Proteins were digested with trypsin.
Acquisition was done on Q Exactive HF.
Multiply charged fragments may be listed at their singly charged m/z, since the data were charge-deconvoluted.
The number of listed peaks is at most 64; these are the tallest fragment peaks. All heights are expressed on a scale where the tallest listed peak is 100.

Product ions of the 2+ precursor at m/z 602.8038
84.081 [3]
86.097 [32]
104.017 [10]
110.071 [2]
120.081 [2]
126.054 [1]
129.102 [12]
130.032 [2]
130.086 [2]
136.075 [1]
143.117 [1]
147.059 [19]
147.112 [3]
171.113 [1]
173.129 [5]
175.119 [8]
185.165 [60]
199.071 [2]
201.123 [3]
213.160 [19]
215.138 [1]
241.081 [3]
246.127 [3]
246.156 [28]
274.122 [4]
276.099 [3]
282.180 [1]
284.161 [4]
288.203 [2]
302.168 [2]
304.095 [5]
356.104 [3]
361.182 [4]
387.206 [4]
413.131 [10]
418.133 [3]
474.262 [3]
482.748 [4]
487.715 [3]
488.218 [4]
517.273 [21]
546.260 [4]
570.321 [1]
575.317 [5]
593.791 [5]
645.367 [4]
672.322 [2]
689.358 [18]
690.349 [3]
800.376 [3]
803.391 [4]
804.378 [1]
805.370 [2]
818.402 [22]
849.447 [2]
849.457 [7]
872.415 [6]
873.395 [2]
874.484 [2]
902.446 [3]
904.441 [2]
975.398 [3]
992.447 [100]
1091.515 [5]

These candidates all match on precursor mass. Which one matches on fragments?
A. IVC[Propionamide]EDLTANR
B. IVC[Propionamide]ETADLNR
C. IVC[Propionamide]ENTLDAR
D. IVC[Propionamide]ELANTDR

C - IVC[Propionamide]ENTLDAR.

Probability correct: 0.90
Ions assigned: y1 +R at 175.119, y2 +A at 246.156, y3 +D at 361.182, y4 +L at 474.262, y5 +T at 575.317, y6 +N at 689.358, y7 +E at 818.402, y8 +C[Propionamide] at 992.447, y9 +V at 1091.515, y9^2 at 546.260, b2 +IV at 213.160, b3 +C[Propionamide] at 387.206, y8-NH3^2 at 488.218, a2 at 185.165, internal TL at 215.138, internal VC[Propionamide]-CO at 246.127, internal VC[Propionamide] at 274.122, internal C[Propionamide]E-CO at 276.099, internal C[Propionamide]E at 304.095, imm L/I at 86.097